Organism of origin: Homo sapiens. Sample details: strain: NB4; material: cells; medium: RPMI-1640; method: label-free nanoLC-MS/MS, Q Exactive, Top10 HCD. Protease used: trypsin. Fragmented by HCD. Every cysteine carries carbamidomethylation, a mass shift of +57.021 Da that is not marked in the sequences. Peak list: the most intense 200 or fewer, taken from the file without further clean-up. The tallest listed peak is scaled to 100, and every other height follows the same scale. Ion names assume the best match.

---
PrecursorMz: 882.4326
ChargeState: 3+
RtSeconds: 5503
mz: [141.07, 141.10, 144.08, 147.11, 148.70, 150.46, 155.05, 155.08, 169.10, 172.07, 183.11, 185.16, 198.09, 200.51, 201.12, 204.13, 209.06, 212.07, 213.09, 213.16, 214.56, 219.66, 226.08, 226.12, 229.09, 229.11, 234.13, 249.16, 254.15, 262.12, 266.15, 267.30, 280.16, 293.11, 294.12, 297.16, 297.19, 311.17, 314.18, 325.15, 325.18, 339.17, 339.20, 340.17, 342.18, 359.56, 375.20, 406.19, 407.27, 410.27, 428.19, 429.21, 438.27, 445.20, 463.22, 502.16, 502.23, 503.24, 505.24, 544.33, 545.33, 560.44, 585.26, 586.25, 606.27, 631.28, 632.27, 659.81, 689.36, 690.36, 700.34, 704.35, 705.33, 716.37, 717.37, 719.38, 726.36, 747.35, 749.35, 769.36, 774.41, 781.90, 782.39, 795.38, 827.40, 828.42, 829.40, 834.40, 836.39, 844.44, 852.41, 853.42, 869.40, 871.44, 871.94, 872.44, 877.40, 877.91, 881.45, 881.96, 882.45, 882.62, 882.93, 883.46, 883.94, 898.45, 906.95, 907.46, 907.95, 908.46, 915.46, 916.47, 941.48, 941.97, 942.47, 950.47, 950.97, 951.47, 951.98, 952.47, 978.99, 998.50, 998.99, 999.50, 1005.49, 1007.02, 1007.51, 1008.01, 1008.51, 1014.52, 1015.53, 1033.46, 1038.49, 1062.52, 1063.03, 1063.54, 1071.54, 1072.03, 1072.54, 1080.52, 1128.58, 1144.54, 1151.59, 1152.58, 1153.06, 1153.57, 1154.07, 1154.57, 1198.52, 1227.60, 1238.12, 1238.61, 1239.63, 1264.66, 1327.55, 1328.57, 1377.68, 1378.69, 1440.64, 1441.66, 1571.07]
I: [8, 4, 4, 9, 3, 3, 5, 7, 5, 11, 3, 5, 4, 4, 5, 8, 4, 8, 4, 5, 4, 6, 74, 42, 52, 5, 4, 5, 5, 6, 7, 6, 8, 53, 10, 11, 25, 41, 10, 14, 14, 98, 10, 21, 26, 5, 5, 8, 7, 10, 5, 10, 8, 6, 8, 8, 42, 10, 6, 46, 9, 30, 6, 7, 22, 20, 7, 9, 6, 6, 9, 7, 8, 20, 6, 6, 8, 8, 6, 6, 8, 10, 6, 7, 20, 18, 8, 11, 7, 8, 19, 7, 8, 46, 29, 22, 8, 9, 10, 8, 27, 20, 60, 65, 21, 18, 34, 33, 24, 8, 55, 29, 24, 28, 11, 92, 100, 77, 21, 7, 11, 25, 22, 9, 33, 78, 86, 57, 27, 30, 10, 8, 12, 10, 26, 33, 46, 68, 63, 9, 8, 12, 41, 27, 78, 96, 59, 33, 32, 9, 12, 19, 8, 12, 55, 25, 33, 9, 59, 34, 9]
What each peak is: 147.11: y1, 407.27: y3, 204.13: y3²⁺, 544.33: y4, 716.37: y6, 844.44: y7, 915.46: y8, 1014.52: y9, 1151.59: y10, 1264.66: y11, 871.44: y15²⁺, 906.95: y16²⁺, 950.47: y17²⁺, 1007.02: y18²⁺, 1071.54: y19²⁺, 1153.06: y20²⁺, 1238.12: y22²⁺, 827.40: y7-NH3, 898.45: y8-NH3, 941.48: y17-H2O²⁺, 941.97: y17-NH3²⁺, 998.50: y18-NH3²⁺, 1062.52: y19-H2O²⁺, 1063.03: y19-NH3²⁺, 1144.54: y20-NH3²⁺, 406.19: int(LYE), 463.22: int(GLYE), 545.33: y4 M+1, 717.37: y6 M+1, 871.94: y15²⁺ M+1, 872.44: y15²⁺ M+2, 907.46: y16²⁺ M+1, 907.95: y16²⁺ M+2, 908.46: y16²⁺ M+3, 916.47: y8 M+1, 942.47: y17-NH3²⁺ M+1, 950.97: y17²⁺ M+1, 951.47: y17²⁺ M+2, 951.98: y17²⁺ M+3, 998.99: y18-NH3²⁺ M+1, 999.50: y18-NH3²⁺ M+2, 1007.51: y18²⁺ M+1, 1008.01: y18²⁺ M+2, 1008.51: y18²⁺ M+3, 1015.53: y9 M+1, 1152.58: y10 M+1, 1153.57: y20²⁺ M+1, 1154.07: y20²⁺ M+2, 1154.57: y20²⁺ M+3
Peptide: [+42.0106]-QGLYELSASNFELHVAQGDHFIK (prob. 0.90)
Molecular formula: C120H177N31O37
Mass error: -6.1 ppm
Explained intensity: 47%
Neutral mass: 2644.276 Da
Order not fixed by the main ion series: G2-L3, S9-E12, G18-D19, F21-I22